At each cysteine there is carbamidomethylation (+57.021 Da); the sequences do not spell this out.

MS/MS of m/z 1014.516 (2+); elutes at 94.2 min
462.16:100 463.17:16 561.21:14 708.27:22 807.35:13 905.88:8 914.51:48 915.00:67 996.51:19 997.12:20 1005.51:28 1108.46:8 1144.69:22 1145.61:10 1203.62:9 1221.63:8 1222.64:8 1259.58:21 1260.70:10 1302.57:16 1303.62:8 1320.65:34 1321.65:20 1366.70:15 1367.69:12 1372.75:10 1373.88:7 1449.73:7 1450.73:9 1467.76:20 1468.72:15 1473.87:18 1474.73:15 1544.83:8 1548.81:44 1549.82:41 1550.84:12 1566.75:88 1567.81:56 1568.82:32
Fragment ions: 462.16 = y_4 | 561.21 = y_5 +V | 708.27 = y_6 +F | 807.35 = y_7 +V | 1144.69 = y_10 +HSL | 1259.58 = y_11 +D | 1372.75 = y_12 +I | 1473.87 = y_13 +T | 1544.83 = y_14 +A | 914.51 = y_16^2 +PW | 1108.46 = b_10 | 1221.63 = b_11 +L | 1320.65 = b_12 +V | 1467.76 = b_13 +F | 1566.75 = b_14 +V | 1203.62 = b_11-H2O | 1302.57 = b_12-H2O | 1449.73 = b_13-H2O | 1548.81 = b_14-H2O | 1005.51 = precursor-H2O^2 | 463.17 = y_4 13C | 1145.61 = y_10 13C | 1222.64 = b_11 13C | 1260.70 = y_11 13C | 1303.62 = b_12-H2O 13C | 1321.65 = b_12 13C | 1373.88 = y_12 13C | 1468.72 = b_13 13C | 1474.73 = y_13 13C | 1549.82 = b_14-H2O 13C | 1567.81 = b_14 13C
Leading candidate: EAPWATIDHSLVFVPMSK (confidence 50%) / EAPWATLDHSLVFVPMSK (confidence 50%)
These differ only by I and L, which have the same mass.

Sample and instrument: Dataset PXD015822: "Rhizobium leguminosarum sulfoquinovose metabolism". organism=Rhizobium cf. leguminosarum. Conditions of this sample: material: whole cell lysate; treatment: sulfoquinovose. Peptides were produced with trypsin as the protease. Run on LTQ Orbitrap Elite, fragmented with CID. Fragment masses are of low resolution, good to about 0.5 m/z.